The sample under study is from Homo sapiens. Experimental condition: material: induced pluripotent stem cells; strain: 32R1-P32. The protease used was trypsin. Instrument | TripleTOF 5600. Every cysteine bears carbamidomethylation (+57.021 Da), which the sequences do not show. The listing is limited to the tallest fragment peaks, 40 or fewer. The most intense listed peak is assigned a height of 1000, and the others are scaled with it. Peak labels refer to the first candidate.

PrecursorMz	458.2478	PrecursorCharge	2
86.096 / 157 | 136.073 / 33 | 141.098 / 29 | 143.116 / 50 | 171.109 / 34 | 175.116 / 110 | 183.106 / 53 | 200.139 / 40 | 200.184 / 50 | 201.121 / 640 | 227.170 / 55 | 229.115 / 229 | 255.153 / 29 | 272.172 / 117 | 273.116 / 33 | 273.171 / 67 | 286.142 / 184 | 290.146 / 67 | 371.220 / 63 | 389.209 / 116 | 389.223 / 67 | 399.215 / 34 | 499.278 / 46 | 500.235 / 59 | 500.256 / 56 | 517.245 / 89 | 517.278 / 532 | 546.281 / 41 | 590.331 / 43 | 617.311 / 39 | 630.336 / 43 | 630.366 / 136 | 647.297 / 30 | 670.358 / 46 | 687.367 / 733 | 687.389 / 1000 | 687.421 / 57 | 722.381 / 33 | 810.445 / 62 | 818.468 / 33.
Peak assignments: [(687.389, "y6"), (201.121, "a2"), (517.278, "y4"), (229.115, "b2"), (286.142, "b3"), (86.096, "L/I immonium"), (630.366, "y5"), (389.209, "y3"), (175.116, "y1"), (290.146, "y2"), (500.256, "y4-17"), (670.358, "y6-17"), (273.116, "y2-17")]
Suggested sequence: DLGIQVDR (0.99)
PTMs: none; Elemental formula: C38H66N12O14; Share of listed intensity explained: 62%; Bond coverage: 6 of 7; From protein: DNA (cytosine-5)-methyltransferase 3A (DNMT3A, Q9Y6K1); Residues: 652-659; Observed mass: 914.481 Da; Order not shown by the fragments: D1-L2